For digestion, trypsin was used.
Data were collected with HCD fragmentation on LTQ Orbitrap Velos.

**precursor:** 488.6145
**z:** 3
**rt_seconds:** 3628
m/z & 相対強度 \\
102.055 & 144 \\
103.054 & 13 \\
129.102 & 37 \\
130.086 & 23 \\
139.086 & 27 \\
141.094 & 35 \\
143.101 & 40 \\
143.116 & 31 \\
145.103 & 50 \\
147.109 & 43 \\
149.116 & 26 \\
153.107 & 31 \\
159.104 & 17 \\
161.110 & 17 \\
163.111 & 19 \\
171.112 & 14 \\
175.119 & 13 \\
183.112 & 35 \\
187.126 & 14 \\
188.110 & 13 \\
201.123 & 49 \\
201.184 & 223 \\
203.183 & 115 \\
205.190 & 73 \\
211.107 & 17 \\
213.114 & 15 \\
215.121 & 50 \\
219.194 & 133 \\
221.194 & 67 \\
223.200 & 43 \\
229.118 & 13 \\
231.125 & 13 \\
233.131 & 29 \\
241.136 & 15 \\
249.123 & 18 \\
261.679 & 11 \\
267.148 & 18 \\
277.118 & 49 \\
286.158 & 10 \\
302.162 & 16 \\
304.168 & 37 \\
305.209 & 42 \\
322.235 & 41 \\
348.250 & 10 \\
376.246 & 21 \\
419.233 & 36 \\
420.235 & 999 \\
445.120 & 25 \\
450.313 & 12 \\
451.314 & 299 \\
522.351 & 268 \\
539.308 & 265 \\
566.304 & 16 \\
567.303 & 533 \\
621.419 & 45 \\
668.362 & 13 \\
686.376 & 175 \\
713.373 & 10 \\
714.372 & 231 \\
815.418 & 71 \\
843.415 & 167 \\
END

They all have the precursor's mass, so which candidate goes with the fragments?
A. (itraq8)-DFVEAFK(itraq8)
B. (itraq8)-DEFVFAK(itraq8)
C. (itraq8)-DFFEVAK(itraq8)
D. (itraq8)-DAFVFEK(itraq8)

C, namely (itraq8)-DFFEVAK(itraq8). Matches among the b and y ions: 3 for A, 4 for B, 8 for C and 2 for D.

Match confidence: 99%
Peaks accounted for: 451.314 is y1, 522.351 is y2, 261.679 is y2 2+, 621.419 is y3, 420.235 is b1, 567.303 is b2, 714.372 is b3, 843.415 is b4, 539.308 is a2, 686.376 is a3, 815.418 is a4, 143.116 is internal VA-CO, 171.112 is internal VA, 201.123 is internal EV-CO, 211.107 is internal EV-H2O, 229.118 is internal EV, 249.123 is internal FE-CO, 277.118 is internal FE, 102.055 is immonium E, 305.209 is whole tag